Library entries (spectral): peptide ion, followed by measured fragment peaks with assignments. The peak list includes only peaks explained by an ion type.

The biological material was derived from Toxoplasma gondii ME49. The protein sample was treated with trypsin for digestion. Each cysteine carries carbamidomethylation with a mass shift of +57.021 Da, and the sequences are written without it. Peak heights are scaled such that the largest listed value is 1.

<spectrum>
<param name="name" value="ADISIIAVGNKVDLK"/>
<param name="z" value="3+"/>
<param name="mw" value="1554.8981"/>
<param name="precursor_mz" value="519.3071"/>
<m_z>147.113 159.076 173.128 185.128 187.071 199.181 201.123 227.176 260.197 296.197 300.156 314.207 369.177 385.244 436.763 472.282 482.261 528.823 585.365 619.877 628.882 685.425 742.937 773.452 872.521 943.557 1056.642</m_z>
<h>0.162 0.220 0.264 0.096 0.351 0.083 0.488 0.081 0.659 0.110 0.124 0.142 0.203 0.101 0.076 0.251 0.069 0.436 0.266 0.087 1.000 0.400 0.148 0.483 0.337 0.588 0.255</h>
<label>"y1" "a2" "int IS-CO" "int IA" "b2" "int II-CO" "int IS" "int II" "y2" "int ISI-H2O" "b3" "int ISI" "b4-H2O" "int SIIA" "y8^2" "y9^2" "b5-H2O" "y10^2" "y11^2" "y12-H2O^2" "y12^2" "y13^2" "y14^2" "y7" "y8" "y9" "y10"</label>
</spectrum>
Assignment confidence: firm, 99%